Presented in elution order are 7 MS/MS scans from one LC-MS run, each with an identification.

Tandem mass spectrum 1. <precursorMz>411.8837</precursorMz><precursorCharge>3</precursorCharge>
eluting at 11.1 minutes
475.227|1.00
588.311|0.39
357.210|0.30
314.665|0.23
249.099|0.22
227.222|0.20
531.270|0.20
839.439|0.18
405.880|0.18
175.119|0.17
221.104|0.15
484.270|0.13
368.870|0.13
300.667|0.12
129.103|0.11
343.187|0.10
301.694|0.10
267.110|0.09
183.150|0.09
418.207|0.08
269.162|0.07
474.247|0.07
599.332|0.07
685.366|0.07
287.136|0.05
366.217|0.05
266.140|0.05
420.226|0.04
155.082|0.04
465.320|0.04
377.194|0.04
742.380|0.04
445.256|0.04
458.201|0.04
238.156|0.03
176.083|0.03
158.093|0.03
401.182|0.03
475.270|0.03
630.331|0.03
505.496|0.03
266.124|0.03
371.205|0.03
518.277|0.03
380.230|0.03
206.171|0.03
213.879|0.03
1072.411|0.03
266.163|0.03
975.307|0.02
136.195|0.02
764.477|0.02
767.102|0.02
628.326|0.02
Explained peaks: 475.227 = y4; 588.311 = y5; 314.665 = b6-H2O²⁺; 249.099 = b2-H2O; 531.270 = b5-H2O; 839.439 = y8; 405.880 = parent-H2O³⁺; 175.119 = y1; 484.270 = y9²⁺; 368.870 = y10³⁺; 343.187 = y6²⁺; 267.110 = b2; 418.207 = y3; 474.247 = b4-H2O; 685.366 = y6; 287.136 = y2-NH3; 266.140 = b5-H2O²⁺; 420.226 = y8²⁺; 155.082 = int(PG); 377.194 = b3-H2O; 742.380 = y7; 458.201 = y4-NH3; 158.093 = y1-NH3; 401.182 = y3-NH3; 475.270 = y9-H2O²⁺; 371.205 = b7-H2O²⁺; 380.230 = int(KPGP); 266.163 = int(HK); 628.326 = b6-H2O
Leading candidate: EHKPGPIGNER
Estimated confidence: 0.99

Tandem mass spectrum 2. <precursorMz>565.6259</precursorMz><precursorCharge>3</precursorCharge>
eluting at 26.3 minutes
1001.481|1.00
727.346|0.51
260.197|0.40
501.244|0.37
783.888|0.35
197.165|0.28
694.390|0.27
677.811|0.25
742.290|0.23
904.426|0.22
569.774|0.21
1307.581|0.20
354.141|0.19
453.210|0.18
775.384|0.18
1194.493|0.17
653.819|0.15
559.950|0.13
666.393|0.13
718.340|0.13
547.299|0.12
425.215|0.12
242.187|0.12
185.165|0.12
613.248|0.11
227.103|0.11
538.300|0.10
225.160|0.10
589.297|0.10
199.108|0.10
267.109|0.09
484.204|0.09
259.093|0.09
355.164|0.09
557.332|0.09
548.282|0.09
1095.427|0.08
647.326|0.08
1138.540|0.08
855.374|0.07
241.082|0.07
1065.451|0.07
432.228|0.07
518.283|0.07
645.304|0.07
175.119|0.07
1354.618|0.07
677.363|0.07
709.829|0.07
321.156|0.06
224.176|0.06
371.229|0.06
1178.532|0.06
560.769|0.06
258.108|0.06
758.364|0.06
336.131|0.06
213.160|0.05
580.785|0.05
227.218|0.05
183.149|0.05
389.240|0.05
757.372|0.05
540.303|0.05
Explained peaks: 1001.481 = y8; 727.346 = y12²⁺; 260.197 = y2; 501.244 = y8²⁺; 783.888 = y13²⁺; 694.390 = b6; 677.811 = y11²⁺; 742.290 = int(PEQEEE); 904.426 = y7; 569.774 = y9²⁺; 354.141 = int(SEH); 453.210 = int(VSEH); 775.384 = y6; 653.819 = b11²⁺; 559.950 = parent-NH3³⁺; 666.393 = a6; 718.340 = b12²⁺; 242.187 = b2; 185.165 = int(LV-CO); 613.248 = int(PEQEE); 227.103 = int(PE); 225.160 = b2-NH3; 589.297 = b10²⁺; 199.108 = int(PE-CO); 267.109 = int(EH); 484.204 = int(PEQE); 259.093 = int(EE); 355.164 = int(PEQ); 557.332 = b5; 647.326 = y5; 1138.540 = y9; 241.082 = int(EE-H2O); 518.283 = y4; 645.304 = b11-NH3²⁺; 1354.618 = y11; 677.363 = b6-NH3; 709.829 = b12-NH3²⁺; 224.176 = b2-H2O; 371.229 = y3-H2O; 560.769 = y9-H2O²⁺; 258.108 = int(EQ); 758.364 = y6-NH3; 336.131 = int(SEH-H2O); 213.160 = int(LV); 580.785 = b10-NH3²⁺; 389.240 = y3; 757.372 = y6-H2O; 540.303 = b5-NH3
Leading candidate: KLVSEHPEQEEEIK
Estimated confidence: 0.99

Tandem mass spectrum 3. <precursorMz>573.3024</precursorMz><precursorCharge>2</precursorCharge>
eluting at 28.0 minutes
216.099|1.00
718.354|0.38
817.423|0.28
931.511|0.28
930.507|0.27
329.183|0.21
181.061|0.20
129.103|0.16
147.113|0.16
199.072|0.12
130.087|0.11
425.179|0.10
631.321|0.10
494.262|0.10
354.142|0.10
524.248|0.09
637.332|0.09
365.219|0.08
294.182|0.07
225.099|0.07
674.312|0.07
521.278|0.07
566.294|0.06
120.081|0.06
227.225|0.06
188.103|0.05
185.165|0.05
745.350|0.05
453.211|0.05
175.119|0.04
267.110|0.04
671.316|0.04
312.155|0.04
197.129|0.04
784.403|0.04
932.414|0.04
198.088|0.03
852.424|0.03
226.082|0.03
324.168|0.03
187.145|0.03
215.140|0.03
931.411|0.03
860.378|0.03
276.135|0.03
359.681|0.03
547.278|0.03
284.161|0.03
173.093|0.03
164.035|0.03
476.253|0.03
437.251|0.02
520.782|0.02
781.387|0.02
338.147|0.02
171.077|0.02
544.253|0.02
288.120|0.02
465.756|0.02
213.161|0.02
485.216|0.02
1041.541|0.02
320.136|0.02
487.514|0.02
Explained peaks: 216.099 = b2; 718.354 = y6; 817.423 = y7; 931.511 = y8 iso1; 930.507 = y8; 329.183 = b3; 129.103 = y1-H2O; 147.113 = y1; 199.072 = b2-NH3; 130.087 = y1-NH3; 425.179 = int(SHEA); 631.321 = y5; 494.262 = y4; 354.142 = int(SHE); 365.219 = y3; 294.182 = y2; 225.099 = int(SH); 521.278 = y9-NH3²⁺; 120.081 = imm F; 188.103 = a2; 185.165 = int(LV-CO); 453.211 = int(VSHE); 267.110 = int(HE); 312.155 = b3-NH3; 198.088 = b2-H2O; 852.424 = b8; 324.168 = int(VSH); 359.681 = y6²⁺; 476.253 = y4-H2O; 437.251 = int(LVSH); 520.782 = y9-H2O²⁺; 781.387 = b7; 338.147 = int(HEA); 465.756 = y8²⁺; 213.161 = int(LV); 485.216 = int(HEAF); 1041.541 = y9-NH3; 320.136 = int(HEA-H2O)
Leading candidate: SQLVSHEAFK
Estimated confidence: 0.99

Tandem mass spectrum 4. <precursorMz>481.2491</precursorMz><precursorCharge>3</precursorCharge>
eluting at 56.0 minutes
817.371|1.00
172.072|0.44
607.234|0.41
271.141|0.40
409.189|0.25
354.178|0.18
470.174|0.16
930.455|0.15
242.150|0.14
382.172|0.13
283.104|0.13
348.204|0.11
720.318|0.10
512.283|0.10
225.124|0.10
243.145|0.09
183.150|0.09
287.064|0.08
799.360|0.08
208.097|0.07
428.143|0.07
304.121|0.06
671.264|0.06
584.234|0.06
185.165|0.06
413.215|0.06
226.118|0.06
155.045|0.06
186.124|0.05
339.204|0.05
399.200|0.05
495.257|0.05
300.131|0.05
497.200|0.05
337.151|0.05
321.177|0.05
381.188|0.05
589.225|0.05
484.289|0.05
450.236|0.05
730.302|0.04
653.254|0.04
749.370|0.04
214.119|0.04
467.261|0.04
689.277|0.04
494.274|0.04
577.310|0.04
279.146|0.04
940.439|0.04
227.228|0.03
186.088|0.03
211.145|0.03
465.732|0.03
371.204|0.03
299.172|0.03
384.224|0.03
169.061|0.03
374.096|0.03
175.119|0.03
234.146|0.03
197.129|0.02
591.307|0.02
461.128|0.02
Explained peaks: 817.371 = y7; 172.072 = int(GN); 607.234 = y5; 271.141 = int(GNV); 409.189 = y7²⁺; 470.174 = y4; 930.455 = y8; 242.150 = b2; 348.204 = int(PIH); 720.318 = y6; 512.283 = b5; 225.124 = b2-NH3; 183.150 = int(IP-CO); 287.064 = int(HC[+45.9877]); 799.360 = y7-H2O; 304.121 = y5²⁺; 671.264 = int(PIHC[+45.9877]SS); 584.234 = int(PIHC[+45.9877]S); 413.215 = b4; 186.124 = int(NV-CO); 399.200 = int(QGNV); 495.257 = b5-NH3; 300.131 = int(QGN); 497.200 = int(PIHC[+45.9877]); 321.177 = y3; 589.225 = y5-H2O; 484.289 = a5; 214.119 = int(NV); 494.274 = b5-H2O; 186.088 = int(QG); 211.145 = int(IP); 465.732 = y8²⁺; 299.172 = b3; 384.224 = int(GNVI); 374.096 = int(HC[+45.9877]S); 234.146 = y2; 461.128 = int(HC[+45.9877]SS)
Leading candidate: LQGNVIPIHC[+45.9877]SSK
Estimated confidence: 0.90

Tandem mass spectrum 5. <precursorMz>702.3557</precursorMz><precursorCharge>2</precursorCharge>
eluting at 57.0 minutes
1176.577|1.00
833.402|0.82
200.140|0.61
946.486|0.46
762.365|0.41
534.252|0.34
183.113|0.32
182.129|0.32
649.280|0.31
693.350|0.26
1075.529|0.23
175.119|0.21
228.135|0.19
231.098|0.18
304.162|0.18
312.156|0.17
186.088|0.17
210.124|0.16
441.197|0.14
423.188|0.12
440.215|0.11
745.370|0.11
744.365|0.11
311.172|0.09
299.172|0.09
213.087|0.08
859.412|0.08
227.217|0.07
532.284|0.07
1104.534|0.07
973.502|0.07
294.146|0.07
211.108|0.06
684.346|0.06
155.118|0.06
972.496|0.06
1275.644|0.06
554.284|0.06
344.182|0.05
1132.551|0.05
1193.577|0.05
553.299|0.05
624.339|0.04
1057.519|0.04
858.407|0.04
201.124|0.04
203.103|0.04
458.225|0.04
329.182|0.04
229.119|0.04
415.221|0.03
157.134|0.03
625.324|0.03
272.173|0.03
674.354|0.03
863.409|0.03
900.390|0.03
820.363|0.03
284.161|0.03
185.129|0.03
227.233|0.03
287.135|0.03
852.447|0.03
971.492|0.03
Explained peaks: 1176.577 = y10; 833.402 = y7; 200.140 = a2; 946.486 = y8; 762.365 = y6; 534.252 = y4; 183.113 = int(VT-H2O); 649.280 = y5; 693.350 = parent-H2O²⁺; 1075.529 = y9; 175.119 = y1; 228.135 = b2; 231.098 = int(TE); 304.162 = y2; 312.156 = b3-NH3; 210.124 = b2-H2O; 441.197 = b4-NH3; 440.215 = b4-H2O; 311.172 = b3-H2O; 213.087 = int(TE-H2O); 211.108 = b2-NH3; 1275.644 = y11; 554.284 = b5-NH3; 344.182 = int(TEL); 553.299 = b5-H2O; 624.339 = b6-H2O; 1057.519 = y9-H2O; 201.124 = int(VT); 203.103 = int(TE-CO); 458.225 = b4; 329.182 = b3; 229.119 = int(ID); 415.221 = int(TELA); 157.134 = int(LA-CO); 625.324 = b6-NH3; 185.129 = int(LA); 287.135 = y2-NH3; 852.447 = b8-H2O
Leading candidate: QVTELAIDTEER
Estimated confidence: 0.99
Another precursor seems to contribute: ANIMLNPDGSVNR [z=2] - 186.088 = b2; 299.172 = b3; 532.284 = y5; 744.365 = y7; 858.407 = y8; 971.492 = y9

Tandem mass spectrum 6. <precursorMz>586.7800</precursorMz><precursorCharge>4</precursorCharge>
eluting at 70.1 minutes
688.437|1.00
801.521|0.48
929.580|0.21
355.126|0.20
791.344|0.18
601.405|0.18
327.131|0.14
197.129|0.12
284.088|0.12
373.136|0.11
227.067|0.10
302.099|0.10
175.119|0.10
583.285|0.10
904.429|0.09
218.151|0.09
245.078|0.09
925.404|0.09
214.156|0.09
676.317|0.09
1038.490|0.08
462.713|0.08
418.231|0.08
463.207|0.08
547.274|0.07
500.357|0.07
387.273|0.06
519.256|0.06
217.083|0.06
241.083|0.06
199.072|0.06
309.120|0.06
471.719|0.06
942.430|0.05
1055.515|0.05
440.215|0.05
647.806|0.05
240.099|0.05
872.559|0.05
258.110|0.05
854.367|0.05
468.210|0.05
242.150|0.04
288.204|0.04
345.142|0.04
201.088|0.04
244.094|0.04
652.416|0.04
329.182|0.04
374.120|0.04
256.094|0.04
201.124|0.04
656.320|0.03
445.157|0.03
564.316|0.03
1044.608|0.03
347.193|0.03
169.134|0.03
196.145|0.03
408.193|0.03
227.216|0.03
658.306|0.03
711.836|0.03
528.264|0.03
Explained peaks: 791.344 = y7; 583.285 = b10-H2O²⁺; 904.429 = y8; 218.151 = y2; 925.404 = b8-NH3; 214.156 = a2; 676.317 = y6; 1038.490 = b9-NH3; 462.713 = b8-H2O²⁺; 418.231 = y4; 463.207 = b8-NH3²⁺; 547.274 = y5; 519.256 = b9-H2O²⁺; 471.719 = b8²⁺; 942.430 = b8; 1055.515 = b9; 647.806 = b11-H2O²⁺; 854.367 = b7-NH3; 468.210 = b4-H2O; 242.150 = b2; 329.182 = y3-H2O; 374.120 = int(DEE); 201.124 = y2-NH3; 445.157 = int(DEEA); 347.193 = y3; 658.306 = y6-H2O; 711.836 = b12-H2O²⁺; 528.264 = b9²⁺
Leading candidate: QIEDDRNALQEQLDEEAEAK
Estimated confidence: 0.99
Another precursor seems to contribute: EDGAISTLVIR [z=2] - 175.119 = y1; 245.078 = b2; 288.204 = y2; 302.099 = b3; 373.136 = b4; 387.273 = y3; 500.357 = y4; 601.405 = y5; 688.437 = y6; 801.521 = y7; 872.559 = y8; 929.580 = y9; 1044.608 = y10

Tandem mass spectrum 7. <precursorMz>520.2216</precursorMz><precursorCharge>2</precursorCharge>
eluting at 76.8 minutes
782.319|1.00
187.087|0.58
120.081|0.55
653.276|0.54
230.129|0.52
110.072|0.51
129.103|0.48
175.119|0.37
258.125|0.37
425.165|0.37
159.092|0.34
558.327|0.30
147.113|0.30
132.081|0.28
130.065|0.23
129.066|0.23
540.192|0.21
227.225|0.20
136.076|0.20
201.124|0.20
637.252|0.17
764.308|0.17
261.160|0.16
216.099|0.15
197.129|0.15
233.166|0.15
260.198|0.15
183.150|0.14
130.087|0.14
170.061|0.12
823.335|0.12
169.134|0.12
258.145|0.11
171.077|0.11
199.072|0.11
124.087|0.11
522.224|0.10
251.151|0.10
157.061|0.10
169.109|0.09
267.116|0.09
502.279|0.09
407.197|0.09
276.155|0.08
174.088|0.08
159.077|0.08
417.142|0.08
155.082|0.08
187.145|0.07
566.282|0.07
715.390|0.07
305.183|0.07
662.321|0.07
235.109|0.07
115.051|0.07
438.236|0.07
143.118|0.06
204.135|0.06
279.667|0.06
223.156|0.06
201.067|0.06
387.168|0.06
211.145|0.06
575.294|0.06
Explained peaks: 782.319 = y6; 653.276 = y5; 230.129 = a2; 175.119 = y1; 258.125 = b2; 425.165 = y3; 159.092 = imm W; 540.192 = y4; 764.308 = y6-H2O; 387.168 = b3
Leading candidate: AWELDTC[+45.9877]R
Estimated confidence: 0.90

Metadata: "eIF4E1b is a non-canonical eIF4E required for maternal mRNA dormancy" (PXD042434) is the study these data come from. The sample originates from Danio rerio. Protease for the digest: trypsin. Ions fragmented via HCD.